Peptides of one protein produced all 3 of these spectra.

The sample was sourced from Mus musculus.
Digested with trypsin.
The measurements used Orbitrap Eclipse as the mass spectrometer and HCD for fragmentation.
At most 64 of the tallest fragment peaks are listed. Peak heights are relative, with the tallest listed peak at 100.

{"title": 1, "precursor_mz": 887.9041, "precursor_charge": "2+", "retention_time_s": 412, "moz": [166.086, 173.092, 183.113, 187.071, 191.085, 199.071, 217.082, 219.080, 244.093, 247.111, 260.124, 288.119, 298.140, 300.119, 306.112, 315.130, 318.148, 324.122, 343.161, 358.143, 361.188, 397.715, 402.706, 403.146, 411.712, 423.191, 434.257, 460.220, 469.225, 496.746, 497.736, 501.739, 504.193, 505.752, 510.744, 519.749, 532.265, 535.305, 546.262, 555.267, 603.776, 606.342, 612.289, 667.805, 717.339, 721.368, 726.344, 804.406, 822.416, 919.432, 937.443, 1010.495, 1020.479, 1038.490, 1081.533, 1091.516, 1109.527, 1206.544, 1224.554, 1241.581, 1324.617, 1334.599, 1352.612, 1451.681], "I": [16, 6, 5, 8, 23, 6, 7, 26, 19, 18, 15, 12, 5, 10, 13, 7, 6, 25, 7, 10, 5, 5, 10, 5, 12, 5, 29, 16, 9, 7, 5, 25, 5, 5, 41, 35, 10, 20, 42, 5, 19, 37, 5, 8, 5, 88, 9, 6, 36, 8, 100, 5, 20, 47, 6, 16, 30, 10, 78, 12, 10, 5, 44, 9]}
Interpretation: [TMTpro]-ETADTDTADQVM[Oxidation]AS (0.99)
Labelled peaks: 173.092 internal TA, 187.071 internal AD, 191.085 internal M[Oxidation]A-CO, 199.071 internal DT-H2O, 217.082 internal DT, 219.080 internal M[Oxidation]A, 244.093 internal DQ, 247.111 internal VM[Oxidation], 260.124 y(3)-CH4SO+, 288.119 internal TAD, 306.112 y(3)-H2O+, 315.130 internal ADQ, 318.148 internal VM[Oxidation]A, 324.122 y(3)+, 343.161 internal DQV, 403.146 internal ADTD, 423.191 y(4)+, 434.257 b(1)+, 535.305 b(2)+, 606.342 b(3)+, 721.368 b(4)+, 804.406 b(5)-H2O+, 822.416 b(5)+, 919.432 b(6)-H2O+, 937.443 b(6)+, 1010.495 a(7)+, 1020.479 b(7)-H2O+, 1038.490 b(7)+, 1081.533 a(8)+, 1091.516 b(8)-H2O+, 1109.527 b(8)+, 1206.544 b(9)-H2O+, 1224.554 b(9)+, 1324.617 a(10)+, 1334.599 b(10)-H2O+, 1352.612 b(10)+, 1451.681 b(11)+

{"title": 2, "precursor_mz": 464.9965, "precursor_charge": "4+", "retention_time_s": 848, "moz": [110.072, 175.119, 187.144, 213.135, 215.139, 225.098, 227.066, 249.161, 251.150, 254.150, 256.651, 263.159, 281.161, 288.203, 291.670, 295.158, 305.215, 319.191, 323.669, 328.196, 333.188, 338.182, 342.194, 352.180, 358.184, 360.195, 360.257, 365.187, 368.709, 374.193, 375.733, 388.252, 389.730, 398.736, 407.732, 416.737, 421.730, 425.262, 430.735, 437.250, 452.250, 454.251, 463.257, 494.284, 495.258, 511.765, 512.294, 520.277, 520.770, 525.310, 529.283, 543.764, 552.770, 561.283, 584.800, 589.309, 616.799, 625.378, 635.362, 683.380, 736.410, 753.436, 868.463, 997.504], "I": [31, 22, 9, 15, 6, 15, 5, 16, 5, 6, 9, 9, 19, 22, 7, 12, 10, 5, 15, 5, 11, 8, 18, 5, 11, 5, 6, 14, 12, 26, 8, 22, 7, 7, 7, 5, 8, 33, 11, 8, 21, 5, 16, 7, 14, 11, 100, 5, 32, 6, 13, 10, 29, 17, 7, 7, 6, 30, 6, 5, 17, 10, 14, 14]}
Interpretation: [TMTpro]-M[Oxidation]HGTLEDQLSHLR (0.99)
Labelled peaks: 110.072 immonium H, 175.119 y(1)+, 187.144 internal TL-CO, 213.135 y(3)++, 215.139 internal TL, 225.098 internal SH, 251.150 internal HL, 256.651 y(4)++, 288.203 y(2)+, 295.158 b(2)++, 305.215 cleaved tag, 323.669 b(3)++, 338.182 internal LSH, 365.187 b(4)-H2O++, 368.709 y(6)-NH3++, 374.193 b(4)++, 421.730 b(5)-H2O++, 425.262 y(3)+, 430.735 b(5)++, 452.250 b(1)+, 494.284 y(4)-H2O+, 495.258 b(6)++, 512.294 y(4)+, 525.310 b(2)-CH4SO+, 543.764 b(7)-H2O++, 552.770 b(7)++, 589.309 b(2)+, 616.799 b(8)++, 625.378 y(5)+, 683.380 b(4)-CH4SO+, 736.410 y(6)-NH3+, 753.436 y(6)+, 868.463 y(7)+, 997.504 y(8)+

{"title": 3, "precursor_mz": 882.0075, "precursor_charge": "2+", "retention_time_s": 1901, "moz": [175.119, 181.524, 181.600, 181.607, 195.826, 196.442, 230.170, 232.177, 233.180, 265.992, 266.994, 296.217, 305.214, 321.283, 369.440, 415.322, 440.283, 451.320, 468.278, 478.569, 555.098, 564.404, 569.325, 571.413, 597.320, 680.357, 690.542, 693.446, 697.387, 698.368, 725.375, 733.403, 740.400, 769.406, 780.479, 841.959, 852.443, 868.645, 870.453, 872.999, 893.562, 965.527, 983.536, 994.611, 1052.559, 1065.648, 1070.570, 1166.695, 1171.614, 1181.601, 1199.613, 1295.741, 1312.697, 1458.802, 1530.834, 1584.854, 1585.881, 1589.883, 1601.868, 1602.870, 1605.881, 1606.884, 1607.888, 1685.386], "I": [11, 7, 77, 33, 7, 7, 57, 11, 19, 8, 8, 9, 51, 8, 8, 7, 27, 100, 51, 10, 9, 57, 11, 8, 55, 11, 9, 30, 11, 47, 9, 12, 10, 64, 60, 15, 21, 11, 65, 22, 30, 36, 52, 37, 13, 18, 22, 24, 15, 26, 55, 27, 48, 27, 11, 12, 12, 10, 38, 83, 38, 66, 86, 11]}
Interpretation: [TMTpro]-YETATLSEIK[TMTpro] (0.99)
Labelled peaks: 305.214 cleaved tag, 440.283 a(1)+, 451.320 y(1)+, 468.278 b(1)+, 564.404 y(2)+, 569.325 a(2)+, 597.320 b(2)+, 680.357 b(3)-H2O+, 693.446 y(3)+, 698.368 b(3)+, 769.406 b(4)+, 780.479 y(4)+, 852.443 b(5)-H2O+, 870.453 b(5)+, 872.999 p-H2O++, 893.562 y(5)+, 965.527 b(6)-H2O+, 983.536 b(6)+, 994.611 y(6)+, 1052.559 b(7)-H2O+, 1065.648 y(7)+, 1070.570 b(7)+, 1166.695 y(8)+, 1171.614 a(8)+, 1181.601 b(8)-H2O+, 1199.613 b(8)+, 1295.741 y(9)+, 1312.697 b(9)+

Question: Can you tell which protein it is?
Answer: Alpha-actinin-1 (Actn1, Q7TPR4).

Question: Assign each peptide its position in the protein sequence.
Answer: YETATLSEIK (422-431), MHGTLEDQLSHLR (660-672), ETADTDTADQVMAS (819-832).

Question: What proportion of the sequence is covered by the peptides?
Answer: Coverage: 37 of 892 residues, 4%.